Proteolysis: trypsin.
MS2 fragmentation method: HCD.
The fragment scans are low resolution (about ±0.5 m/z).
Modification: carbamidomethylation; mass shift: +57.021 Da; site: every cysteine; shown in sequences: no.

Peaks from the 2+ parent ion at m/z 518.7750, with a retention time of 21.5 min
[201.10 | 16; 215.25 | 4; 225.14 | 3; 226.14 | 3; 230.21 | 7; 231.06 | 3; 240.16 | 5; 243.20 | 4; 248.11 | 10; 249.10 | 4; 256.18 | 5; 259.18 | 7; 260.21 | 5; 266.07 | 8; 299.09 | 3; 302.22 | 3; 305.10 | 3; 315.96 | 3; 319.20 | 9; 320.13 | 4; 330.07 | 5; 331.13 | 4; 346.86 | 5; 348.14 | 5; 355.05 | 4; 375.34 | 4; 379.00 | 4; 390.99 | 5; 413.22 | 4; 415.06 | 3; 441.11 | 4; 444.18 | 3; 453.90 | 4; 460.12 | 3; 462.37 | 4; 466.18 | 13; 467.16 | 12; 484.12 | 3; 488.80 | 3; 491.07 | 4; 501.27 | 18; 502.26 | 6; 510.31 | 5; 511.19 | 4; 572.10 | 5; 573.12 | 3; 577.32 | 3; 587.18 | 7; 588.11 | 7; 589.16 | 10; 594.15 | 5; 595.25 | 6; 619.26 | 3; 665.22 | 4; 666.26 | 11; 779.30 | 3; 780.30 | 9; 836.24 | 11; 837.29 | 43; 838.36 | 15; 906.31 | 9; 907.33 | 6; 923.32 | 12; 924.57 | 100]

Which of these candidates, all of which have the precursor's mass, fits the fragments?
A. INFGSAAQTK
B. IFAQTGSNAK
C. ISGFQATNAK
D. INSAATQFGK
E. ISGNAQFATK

The answer is E, ISGNAQFATK. The counts of b and y ions that match are 5 for A, 4 for B, 5 for C, 2 for D and 10 for E.

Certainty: 0.99
Annotation:
ion	m/z
b2	201.10
b3-H2O	240.16
y2	248.11
y3	319.20
b4-NH3	355.05
y4	466.18
y5-NH3	577.32
y6	665.22
y7	779.30
y8	836.24
y9-NH3	906.31
y9-NH3 iso1	907.33
y9	923.32